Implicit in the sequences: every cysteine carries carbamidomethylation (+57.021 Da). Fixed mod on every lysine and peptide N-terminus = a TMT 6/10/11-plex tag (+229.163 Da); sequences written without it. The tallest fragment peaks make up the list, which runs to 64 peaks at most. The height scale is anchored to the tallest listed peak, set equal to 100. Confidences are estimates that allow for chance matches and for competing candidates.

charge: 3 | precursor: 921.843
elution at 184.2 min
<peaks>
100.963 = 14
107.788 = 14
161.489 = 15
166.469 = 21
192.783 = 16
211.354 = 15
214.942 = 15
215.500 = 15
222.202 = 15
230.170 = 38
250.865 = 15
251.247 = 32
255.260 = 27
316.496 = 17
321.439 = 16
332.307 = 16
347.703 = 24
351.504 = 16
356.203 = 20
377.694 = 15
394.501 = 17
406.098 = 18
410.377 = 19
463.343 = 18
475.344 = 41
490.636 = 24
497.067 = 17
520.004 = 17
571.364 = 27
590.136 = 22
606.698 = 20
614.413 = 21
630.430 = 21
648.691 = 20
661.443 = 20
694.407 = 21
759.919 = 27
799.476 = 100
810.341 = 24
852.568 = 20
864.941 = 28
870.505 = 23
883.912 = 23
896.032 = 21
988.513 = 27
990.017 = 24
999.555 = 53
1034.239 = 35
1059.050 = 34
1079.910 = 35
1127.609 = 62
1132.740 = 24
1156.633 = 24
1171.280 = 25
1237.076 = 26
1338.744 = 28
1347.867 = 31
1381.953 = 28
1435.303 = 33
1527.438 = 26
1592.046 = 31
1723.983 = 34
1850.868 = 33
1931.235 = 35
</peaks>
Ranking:
- LLDIDAEQLGIPDTEYSSVVK - probable
Mods: only the fixed ones | Share of listed intensity explained: 22% | Backbone bonds with an ion: 7 of 20 | Source protein: DNA sliding clamp PCNA (MGAL_10B035021, A0A8B6DWP9) | Position in protein: 118-138 | Species: Mytilus galloprovincialis | Measured neutral mass: 2762.507 Da | Order taken from the database: L1-D3, I4-D5, L9-S17, S18-V19, V20-K21
Fragment ions:
<peaks>
100.963 = 14 <n/a>
107.788 = 14 <n/a>
161.489 = 15 <n/a>
166.469 = 21 <n/a>
192.783 = 16 <n/a>
211.354 = 15 <n/a>
214.942 = 15 <n/a>
215.500 = 15 <n/a>
222.202 = 15 <n/a>
230.170 = 38 <cleaved tag>
250.865 = 15 <n/a>
251.247 = 32 <n/a>
255.260 = 27 <n/a>
316.496 = 17 <n/a>
321.439 = 16 <n/a>
332.307 = 16 <n/a>
347.703 = 24 <n/a>
351.504 = 16 <n/a>
356.203 = 20 <n/a>
377.694 = 15 <n/a>
394.501 = 17 <n/a>
406.098 = 18 <n/a>
410.377 = 19 <n/a>
463.343 = 18 <n/a>
475.344 = 41 <y2>
490.636 = 24 <n/a>
497.067 = 17 <n/a>
520.004 = 17 <n/a>
571.364 = 27 <b3>
590.136 = 22 <n/a>
606.698 = 20 <n/a>
614.413 = 21 <n/a>
630.430 = 21 <n/a>
648.691 = 20 <n/a>
661.443 = 20 <y4>
694.407 = 21 <n/a>
759.919 = 27 <n/a>
799.476 = 100 <b5>
810.341 = 24 <n/a>
852.568 = 20 <n/a>
864.941 = 28 <n/a>
870.505 = 23 <b6>
883.912 = 23 <n/a>
896.032 = 21 <n/a>
988.513 = 27 <n/a>
990.017 = 24 <n/a>
999.555 = 53 <b7>
1034.239 = 35 <n/a>
1059.050 = 34 <n/a>
1079.910 = 35 <n/a>
1127.609 = 62 <b8>
1132.740 = 24 <n/a>
1156.633 = 24 <n/a>
1171.280 = 25 <n/a>
1237.076 = 26 <n/a>
1338.744 = 28 <n/a>
1347.867 = 31 <n/a>
1381.953 = 28 <n/a>
1435.303 = 33 <n/a>
1527.438 = 26 <n/a>
1592.046 = 31 <n/a>
1723.983 = 34 <n/a>
1850.868 = 33 <n/a>
1931.235 = 35 <n/a>
</peaks>

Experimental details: The sample under study is from Mytilus galloprovincialis. Hemolymph pools centrifuged into hemocytes and serum; urea/thiourea/CHAPS lysis, acetone precipitation, TCEP/IAA, trypsin digestion; TMT-10plex labelling (5 control, 5 infected), high-pH reversed-phase fractionation into 8 fractions; nanoLC-MS/MS on LTQ-Orbitrap Elite. Conditions of this sample: run type: fraction series; material: hemocytes; tmt mix: 5 control and 5 Vibrio splendidus infected pools; fraction: high pH fraction 5. The protease used was trypsin. The peptides were measured on LTQ Orbitrap Elite.